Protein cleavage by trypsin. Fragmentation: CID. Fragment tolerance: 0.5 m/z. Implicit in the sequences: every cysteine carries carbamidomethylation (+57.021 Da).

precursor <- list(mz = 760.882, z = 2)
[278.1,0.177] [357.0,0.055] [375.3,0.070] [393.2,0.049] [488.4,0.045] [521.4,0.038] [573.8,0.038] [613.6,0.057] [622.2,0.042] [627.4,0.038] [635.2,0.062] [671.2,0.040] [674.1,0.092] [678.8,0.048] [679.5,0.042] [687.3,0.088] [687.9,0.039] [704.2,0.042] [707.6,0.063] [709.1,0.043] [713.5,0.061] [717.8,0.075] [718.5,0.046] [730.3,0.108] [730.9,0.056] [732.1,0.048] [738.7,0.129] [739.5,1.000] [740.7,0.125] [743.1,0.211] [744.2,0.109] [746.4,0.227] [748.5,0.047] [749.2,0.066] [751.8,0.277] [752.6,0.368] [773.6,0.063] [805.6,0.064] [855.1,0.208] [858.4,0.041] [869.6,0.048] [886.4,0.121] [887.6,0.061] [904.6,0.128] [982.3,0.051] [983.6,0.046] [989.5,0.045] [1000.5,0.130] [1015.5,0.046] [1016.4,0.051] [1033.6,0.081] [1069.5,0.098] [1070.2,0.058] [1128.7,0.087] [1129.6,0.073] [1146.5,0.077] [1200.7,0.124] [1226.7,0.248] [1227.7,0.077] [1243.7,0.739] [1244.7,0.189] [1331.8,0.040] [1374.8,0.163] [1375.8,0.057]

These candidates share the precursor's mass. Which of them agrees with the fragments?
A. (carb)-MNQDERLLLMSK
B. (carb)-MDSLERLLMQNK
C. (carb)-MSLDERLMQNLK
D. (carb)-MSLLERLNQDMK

(carb)-MSLLERLNQDMK, choice D. Count the b and y ions that match: 5 for A, 4 for B, 7 for C and 20 for D.

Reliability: probable, 90%
Marked peaks: 278.1 -> y2; 393.2 -> y3; 488.4 -> b4; 521.4 -> y4; 573.8 -> y9++; 635.2 -> y5; 674.1 -> y11++; 730.3 -> y6-H2O; 748.5 -> y6; 751.8 -> precursor-H2O++; 773.6 -> b6; 869.6 -> b7-NH3; 886.4 -> b7; 904.6 -> y7; 983.6 -> b8-NH3; 1000.5 -> b8; 1015.5 -> y8-H2O; 1016.4 -> y8-NH3; 1033.6 -> y8; 1128.7 -> b9; 1146.5 -> y9; 1226.7 -> b10-NH3; 1227.7 -> b10-NH3 M+1; 1243.7 -> b10; 1244.7 -> b10 M+1; 1374.8 -> b11; 1375.8 -> b11 M+1